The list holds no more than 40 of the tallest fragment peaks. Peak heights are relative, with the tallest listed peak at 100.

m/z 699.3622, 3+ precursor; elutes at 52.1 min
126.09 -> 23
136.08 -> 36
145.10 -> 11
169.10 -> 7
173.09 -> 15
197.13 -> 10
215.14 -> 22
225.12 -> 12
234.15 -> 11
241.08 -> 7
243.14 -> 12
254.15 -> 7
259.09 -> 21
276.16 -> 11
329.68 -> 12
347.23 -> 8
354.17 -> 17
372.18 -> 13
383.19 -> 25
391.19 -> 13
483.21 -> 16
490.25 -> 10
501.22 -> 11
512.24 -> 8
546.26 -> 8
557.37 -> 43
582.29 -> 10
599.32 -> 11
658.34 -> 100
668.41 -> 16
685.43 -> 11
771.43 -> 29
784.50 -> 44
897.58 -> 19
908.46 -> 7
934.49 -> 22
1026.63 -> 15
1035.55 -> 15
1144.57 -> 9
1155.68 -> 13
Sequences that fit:
* TAAQNLYEK(ac)TYLPAVDEK (prob. 90%)
* (ac)-TAAQNLYEKTYLPAVDEK (prob. 5%)
The doubt is over which residue is modified.
Theoretical neutral mass: 2095.0474 Da
Intensity explained: 52%
From protein: Apolipoprotein C-II (APOC2, P02655)
Species: Homo sapiens
Measured neutral mass: 2095.065 Da
Explained peaks, assuming the first: y2 (276.16), y3 (391.19), y4 (490.25), y6 (658.34), y6++ (329.68), y7 (771.43), y8 (934.49), y9 (1035.55), b2 (173.09), b6 (599.32), b6-NH3 (582.29), b10-H2O (1144.57), a2 (145.10), internal-PA (169.10), internal-PAVD (383.19), internal-PAVDE (512.24), imm K(ac)-NH3 (126.09), imm Y (136.08)

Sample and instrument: Source organism: Homo sapiens. Digestion: trypsin. The experiment used HCD for fragmentation.